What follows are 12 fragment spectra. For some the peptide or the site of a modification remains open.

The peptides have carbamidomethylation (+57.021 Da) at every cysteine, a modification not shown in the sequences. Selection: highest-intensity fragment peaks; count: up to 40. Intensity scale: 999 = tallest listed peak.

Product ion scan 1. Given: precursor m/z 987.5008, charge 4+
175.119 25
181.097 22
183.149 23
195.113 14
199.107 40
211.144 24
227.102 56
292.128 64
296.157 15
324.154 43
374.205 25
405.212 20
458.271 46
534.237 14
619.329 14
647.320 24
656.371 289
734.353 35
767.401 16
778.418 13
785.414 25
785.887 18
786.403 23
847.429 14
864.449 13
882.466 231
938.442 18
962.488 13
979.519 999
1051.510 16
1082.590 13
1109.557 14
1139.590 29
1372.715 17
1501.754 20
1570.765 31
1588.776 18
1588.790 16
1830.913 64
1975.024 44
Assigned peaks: 175.119 y1, 458.271 y4, 656.371 y6, 785.414 y7, 882.466 y8, 979.519 y9, 292.128 b2, 405.212 b3, 778.418 b6, 938.442 b7, 767.401 y7-H2O, 864.449 y8-H2O, 962.488 y9-NH3, 181.097 internal PT-H2O, 183.149 internal LP-CO, 195.113 internal PP, 199.107 internal PT, 211.144 internal LP, 227.102 internal EP, 324.154 internal EPP, 374.205 internal PIY, 534.237 internal PIYC, 647.320 internal PIYCL, 734.353 internal PIYCLS
Top hit: YQLPIYCLSPPVNLLLEHTEEESLEPPEPTPSVR
Conf.: 90%
Molecular formula: C178H276N42O57S; Mass error: +0.8 ppm; Share of listed intensity explained: 85%; Backbone bonds with an ion: 10 of 33; Precursor neutral mass: 3945.974 Da

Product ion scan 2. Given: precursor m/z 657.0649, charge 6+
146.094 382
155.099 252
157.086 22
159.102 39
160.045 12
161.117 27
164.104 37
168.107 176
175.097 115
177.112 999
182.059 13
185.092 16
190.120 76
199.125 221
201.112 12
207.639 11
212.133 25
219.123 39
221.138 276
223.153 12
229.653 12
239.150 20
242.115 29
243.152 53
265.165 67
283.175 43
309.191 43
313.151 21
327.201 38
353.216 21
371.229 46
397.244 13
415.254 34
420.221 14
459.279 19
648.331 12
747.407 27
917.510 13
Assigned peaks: none
Top hit: AAATLLPWCPQLKLLLLLLLLLFLLRAGPVQPDSK(ac)
Conf.: 45%
Alternative assignments: (ac)-AAATLLPWCPQLKLLLLLLLLLFLLRAGPVQPDSK, probability 15%; another sequence or form, probability 40%
Precursor neutral mass: 3936.346 Da

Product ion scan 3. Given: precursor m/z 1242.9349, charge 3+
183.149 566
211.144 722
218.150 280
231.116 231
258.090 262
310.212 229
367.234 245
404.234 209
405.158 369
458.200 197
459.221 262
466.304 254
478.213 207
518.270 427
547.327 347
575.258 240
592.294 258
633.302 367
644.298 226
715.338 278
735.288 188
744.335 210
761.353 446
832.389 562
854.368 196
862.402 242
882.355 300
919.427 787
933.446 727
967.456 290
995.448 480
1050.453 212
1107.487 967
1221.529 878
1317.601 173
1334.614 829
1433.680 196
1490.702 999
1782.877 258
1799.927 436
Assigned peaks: 218.150 y2, 404.234 y3, 518.270 y4, 633.302 y5, 761.353 y6, 832.389 y7, 919.427 y8, 1050.453 y9, 1107.487 y10, 1221.529 y11, 1334.614 y12, 1433.680 y13, 1490.702 y14, 1799.927 y17, 231.116 b2, 459.221 b4, 644.298 b6, 715.338 b7, 862.402 b8, 933.446 b9, 744.335 y6-NH3, 1317.601 y12-NH3, 1782.877 y17-NH3, 183.149 internal LP-CO, 211.144 internal LP, 258.090 internal PC, 310.212 internal PLV, 367.234 internal PLVG, 405.158 internal PCF, 466.304 internal PLVGV, 478.213 internal CFLG, 735.288 internal PCFLGC
Top hit: MVIDQGAFAPCFLGCFLPLVGVLNGMSAQDNWAK
Conf.: 99%
Molecular formula: C168H256N42O46S4; Mass error: -1.0 ppm; Share of listed intensity explained: 85%; Backbone bonds with an ion: 20 of 33; Precursor neutral mass: 3725.783 Da

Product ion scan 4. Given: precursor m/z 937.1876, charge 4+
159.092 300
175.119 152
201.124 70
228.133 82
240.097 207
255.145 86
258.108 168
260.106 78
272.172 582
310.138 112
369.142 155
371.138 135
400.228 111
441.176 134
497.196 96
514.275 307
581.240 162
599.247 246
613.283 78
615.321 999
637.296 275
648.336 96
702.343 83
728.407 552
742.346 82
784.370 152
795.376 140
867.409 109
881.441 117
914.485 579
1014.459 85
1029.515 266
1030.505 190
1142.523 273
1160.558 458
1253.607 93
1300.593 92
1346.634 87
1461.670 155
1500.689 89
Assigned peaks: 175.119 y1, 272.172 y2, 400.228 y3, 514.275 y4, 615.321 y5, 728.407 y6, 914.485 y7, 1029.515 y8, 1160.558 y9, 1346.634 y11, 1461.670 y12, 599.247 b6, 795.376 b8, 1300.593 b12, 255.145 y2-NH3, 1142.523 y9-H2O, 581.240 b6-H2O, 228.133 a3, 240.097 internal EQ-H2O, 258.108 internal EQ, 260.106 internal QM, 310.138 internal PPD, 702.343 internal PVFTEQ, 159.092 imm. W
Top hit: GTPPDMPVFTEQMQVQQEQLDSVMDWLTNQPR
Conf.: 90%
Molecular formula: C161H249N43O54S3; Mass error: -0.2 ppm; Share of listed intensity explained: 76%; Backbone bonds with an ion: 14 of 31; Precursor neutral mass: 3744.721 Da

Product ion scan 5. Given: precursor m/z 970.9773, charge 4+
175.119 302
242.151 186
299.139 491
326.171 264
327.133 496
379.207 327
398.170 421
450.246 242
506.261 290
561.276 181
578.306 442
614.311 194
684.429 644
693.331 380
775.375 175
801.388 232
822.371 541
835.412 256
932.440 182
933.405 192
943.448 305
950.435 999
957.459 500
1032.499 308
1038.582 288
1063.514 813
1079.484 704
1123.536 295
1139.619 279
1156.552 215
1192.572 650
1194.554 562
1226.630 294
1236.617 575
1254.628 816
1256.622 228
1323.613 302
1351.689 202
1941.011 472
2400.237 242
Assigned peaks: 175.119 y1, 379.207 y3, 450.246 y4, 578.306 y5, 693.331 y6, 822.371 y7, 950.435 y8, 1063.514 y9, 1194.554 y10, 957.459 b8, 1254.628 b11, 1351.689 b12, 561.276 y5-NH3, 933.405 y8-NH3, 1123.536 b10-H2O, 1236.617 b11-H2O, 1226.630 a11, 242.151 internal LQ, 506.261 internal PPPVD
Top hit: VFINVCHSPSIPPPVDVTEDELLQMLQEDQAGFR
Conf.: 90%
Molecular formula: C171H266N44O55S2; Mass error: -0.3 ppm; Share of listed intensity explained: 53%; Backbone bonds with an ion: 12 of 33; Precursor neutral mass: 3879.880 Da

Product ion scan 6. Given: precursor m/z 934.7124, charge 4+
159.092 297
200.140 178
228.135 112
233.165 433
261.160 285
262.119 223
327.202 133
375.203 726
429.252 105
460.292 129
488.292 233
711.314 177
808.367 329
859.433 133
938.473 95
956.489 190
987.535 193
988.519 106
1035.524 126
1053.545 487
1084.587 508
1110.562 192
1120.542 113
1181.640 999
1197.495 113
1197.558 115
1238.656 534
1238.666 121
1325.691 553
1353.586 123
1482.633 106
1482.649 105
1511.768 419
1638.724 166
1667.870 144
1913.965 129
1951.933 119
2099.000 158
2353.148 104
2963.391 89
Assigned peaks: 987.535 y8, 1084.587 y9, 1181.640 y10, 1238.656 y11, 1325.691 y12, 1511.768 y13, 1667.870 y15, 2963.391 y27, 261.160 b2, 375.203 b3, 488.292 b4, 1197.558 b22-NH3++, 233.165 a2, 460.292 a4, 200.140 internal NL-CO, 228.135 internal NL, 262.119 internal FN, 327.202 internal NLV, 711.314 internal PPQCID, 159.092 imm. W
Top hit: LFNLVGEPSIHCTSNDGQVGVWSGPPPQCIDVKK
Conf.: 90%
Molecular formula: C164H255N45O51S2; Mass error: +0.5 ppm; Share of listed intensity explained: 68%; Backbone bonds with an ion: 11 of 33; Precursor neutral mass: 3734.820 Da

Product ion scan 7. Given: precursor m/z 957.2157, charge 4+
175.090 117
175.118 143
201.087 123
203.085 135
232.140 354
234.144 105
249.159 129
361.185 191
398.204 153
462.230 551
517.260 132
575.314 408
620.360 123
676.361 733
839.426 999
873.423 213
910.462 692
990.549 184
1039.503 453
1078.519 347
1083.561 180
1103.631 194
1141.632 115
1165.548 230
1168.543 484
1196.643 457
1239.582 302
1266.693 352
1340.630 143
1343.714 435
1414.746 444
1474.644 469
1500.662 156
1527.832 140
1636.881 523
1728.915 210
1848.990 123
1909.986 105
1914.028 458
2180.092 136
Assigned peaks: 175.118 y1, 232.140 y2, 361.185 y3, 462.230 y4, 575.314 y5, 676.361 y6, 839.426 y7, 910.462 y8, 1039.503 y9, 1168.543 y10, 1239.582 y11, 1340.630 y12, 1500.662 y13, 203.085 b2, 873.423 b8, 1083.561 b10, 1196.643 b11, 1343.714 b12, 1414.746 b13, 1527.832 b14, 1728.915 b16, 1909.986 b18-NH3, 175.090 a2, 201.087 internal AE, 398.204 internal PTAQ
Top hit: AMASINERPIIFALSNPTAQAECTAEEAYTLTEGR
Conf.: 99%
Molecular formula: C163H261N45O57S2; Mass error: -0.3 ppm; Share of listed intensity explained: 70%; Backbone bonds with an ion: 21 of 34; Precursor neutral mass: 3824.834 Da

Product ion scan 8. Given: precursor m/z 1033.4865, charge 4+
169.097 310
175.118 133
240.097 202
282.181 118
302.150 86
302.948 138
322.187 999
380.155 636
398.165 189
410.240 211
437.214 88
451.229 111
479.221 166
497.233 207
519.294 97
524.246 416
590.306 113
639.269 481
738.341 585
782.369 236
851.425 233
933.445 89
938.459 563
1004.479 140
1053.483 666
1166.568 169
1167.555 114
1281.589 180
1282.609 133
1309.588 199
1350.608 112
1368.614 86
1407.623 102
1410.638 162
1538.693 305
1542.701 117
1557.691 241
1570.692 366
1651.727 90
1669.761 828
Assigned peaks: 175.118 y1, 322.187 y2, 437.214 y3, 524.246 y4, 639.269 y5, 738.341 y6, 851.425 y7, 938.459 y8, 1053.483 y9, 1166.568 y10, 1281.589 y11, 1410.638 y12, 1538.693 y14, 1368.614 y25-NH3++, 240.097 b2-H2O, 398.165 b4-H2O, 497.233 b5-H2O, 169.097 internal PA, 282.181 internal PAI, 302.150 internal PGF, 410.240 internal PAIQ
Top hit: EQGTVPGFIGFGTSHSDFGYVPAIQGAEDIDSLVDSDFR
Conf.: 90%
Molecular formula: C184H268N46O63; Mass error: -0.3 ppm; Share of listed intensity explained: 61%; Backbone bonds with an ion: 13 of 38; Precursor neutral mass: 4129.917 Da

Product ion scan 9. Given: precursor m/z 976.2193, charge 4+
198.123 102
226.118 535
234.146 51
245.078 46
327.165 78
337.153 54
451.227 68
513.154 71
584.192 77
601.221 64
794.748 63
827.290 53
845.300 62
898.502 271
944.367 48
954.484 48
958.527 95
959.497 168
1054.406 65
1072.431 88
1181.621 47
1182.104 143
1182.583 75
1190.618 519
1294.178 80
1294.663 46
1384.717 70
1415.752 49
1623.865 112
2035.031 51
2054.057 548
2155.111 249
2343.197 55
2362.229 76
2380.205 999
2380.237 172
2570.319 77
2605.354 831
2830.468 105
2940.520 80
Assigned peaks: 234.146 y2, 898.502 y8, 1384.717 y13, 2054.057 y19, 2155.111 y20, 2380.237 y22, 1190.618 y22++, 2605.354 y24, 2830.468 y26, 1415.752 y26++, 601.221 b7, 845.300 b9, 944.367 b10, 1072.431 b11, 2362.229 y22-H2O, 1181.621 y22-H2O++, 1182.104 y22-NH3++, 1294.178 y24-H2O++, 1294.663 y24-NH3++, 2940.520 y27-H2O, 513.154 b6-NH3, 584.192 b7-NH3, 827.290 b9-H2O, 1054.406 b11-H2O, 198.123 internal QP-CO, 226.118 internal QP, 245.078 internal DE
Top hit: DGGGENADEVQPQPQPQTPSSNKRPSNSTPPQTQLSK
Conf.: 90%
Molecular formula: C160H257N51O63; Mass error: +0.2 ppm; Share of listed intensity explained: 70%; Backbone bonds with an ion: 11 of 36; Precursor neutral mass: 3900.848 Da

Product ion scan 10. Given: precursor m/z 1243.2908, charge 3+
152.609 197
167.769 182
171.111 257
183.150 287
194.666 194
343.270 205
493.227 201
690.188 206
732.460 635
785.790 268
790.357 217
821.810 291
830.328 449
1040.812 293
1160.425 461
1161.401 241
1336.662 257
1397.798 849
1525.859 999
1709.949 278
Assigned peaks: 732.460 y6, 1397.798 y13, 1525.859 y15, 1160.425 b14
Top hit: M(ox)DGGAGGPGSGDNAPTTEALFVALGAGVTALSHPLLYVK
Conf.: 55%
Alternative assignments: another sequence or form, probability 45%
Precursor neutral mass: 3726.851 Da

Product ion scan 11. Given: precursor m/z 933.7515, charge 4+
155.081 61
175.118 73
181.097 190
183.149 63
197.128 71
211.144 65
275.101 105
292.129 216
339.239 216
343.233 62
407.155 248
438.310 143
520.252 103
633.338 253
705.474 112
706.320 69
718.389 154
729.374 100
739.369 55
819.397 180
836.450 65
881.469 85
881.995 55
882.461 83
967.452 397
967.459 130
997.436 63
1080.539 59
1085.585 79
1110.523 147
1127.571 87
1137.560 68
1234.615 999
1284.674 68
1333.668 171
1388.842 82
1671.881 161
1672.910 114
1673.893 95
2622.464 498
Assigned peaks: 739.369 y6, 967.459 y8, 1080.539 y9, 1137.560 y10, 1234.615 y11, 1333.668 y12, 1671.881 y15, 836.450 y15++, 2622.464 y24, 1085.585 y30+++, 292.129 b2, 407.155 b3, 997.436 b9, 1110.523 b10, 275.101 b2-NH3, 1127.571 b21-NH3++, 155.081 internal PG, 183.149 internal IP-CO, 197.128 internal PV, 211.144 internal IP, 339.239 internal PLK, 438.310 internal VPLK, 520.252 internal PGVEH, 633.338 internal PGVEHI
Top hit: YQDAPGVEHIPVVQIDLSVPLKVPGLPMSDQYVK
Conf.: 90%
Molecular formula: C171H271N41O50S; Mass error: +3.3 ppm; Share of listed intensity explained: 68%; Backbone bonds with an ion: 12 of 33; Precursor neutral mass: 3730.977 Da

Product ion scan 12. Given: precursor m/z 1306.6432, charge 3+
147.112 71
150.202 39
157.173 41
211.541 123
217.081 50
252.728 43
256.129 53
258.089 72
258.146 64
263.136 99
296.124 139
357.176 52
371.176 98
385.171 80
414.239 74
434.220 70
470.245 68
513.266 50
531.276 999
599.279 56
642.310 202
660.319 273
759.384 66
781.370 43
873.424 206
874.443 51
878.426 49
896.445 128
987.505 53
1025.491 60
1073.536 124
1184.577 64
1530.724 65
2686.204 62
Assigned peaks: 147.112 y1, 434.220 y4, 531.276 y5, 660.319 y6, 759.384 y7, 873.424 y8, 1073.536 y10, 217.081 b2, 896.445 b8, 1025.491 b9, 258.146 y2-H2O, 513.266 y5-H2O, 642.310 y6-H2O, 1184.577 y11-NH3, 296.124 b3-H2O, 878.426 b8-H2O, 256.129 internal PSA, 258.089 internal PC, 357.176 internal LDQ, 385.171 internal EPSA, 599.279 internal PCLVE
Top hit: ESPLPCLVESLDQFTGEVISSVSELQSLNVEPSAEK
Conf.: 90%
Molecular formula: C169H273N41O63S; Mass error: -1.6 ppm; Share of listed intensity explained: 77%; Backbone bonds with an ion: 10 of 35; Precursor neutral mass: 3916.908 Da

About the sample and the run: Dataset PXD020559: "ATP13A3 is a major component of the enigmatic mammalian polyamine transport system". The sample derives from Cricetulus griseus. Cleaved with trypsin. Measured on Q Exactive HF. These are deconvoluted peaks, so an ion of higher charge, the precursor included, can appear at its 1+ m/z.